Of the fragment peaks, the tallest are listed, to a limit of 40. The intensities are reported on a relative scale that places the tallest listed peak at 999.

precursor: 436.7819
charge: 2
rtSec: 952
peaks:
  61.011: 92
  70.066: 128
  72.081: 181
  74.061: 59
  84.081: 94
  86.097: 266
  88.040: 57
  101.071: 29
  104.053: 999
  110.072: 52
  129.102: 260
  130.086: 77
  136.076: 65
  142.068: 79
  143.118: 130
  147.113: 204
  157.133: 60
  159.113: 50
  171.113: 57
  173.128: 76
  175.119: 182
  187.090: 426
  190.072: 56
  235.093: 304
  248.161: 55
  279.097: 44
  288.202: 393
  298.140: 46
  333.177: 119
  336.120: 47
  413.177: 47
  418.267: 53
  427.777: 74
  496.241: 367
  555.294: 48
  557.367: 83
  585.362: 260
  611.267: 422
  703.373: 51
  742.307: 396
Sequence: SLISLAIR [doubtful, 35%]
Measured neutral mass: 871.549 Da
Fragment matches: 86.097: Imm-L/I, 173.128: a2, 175.119: y1, 288.202: y2, 427.777: parent-H2O^2, 557.367: a6, 585.362: b6

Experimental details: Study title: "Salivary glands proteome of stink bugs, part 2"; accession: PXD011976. The analysed material came from Nezara viridula. Recorded for this sample: material: salivary glands; sex and stage: mature female; extract: soluble protein extract, trypsin digest. Protease: trypsin. The peptides were measured on Q Exactive Plus.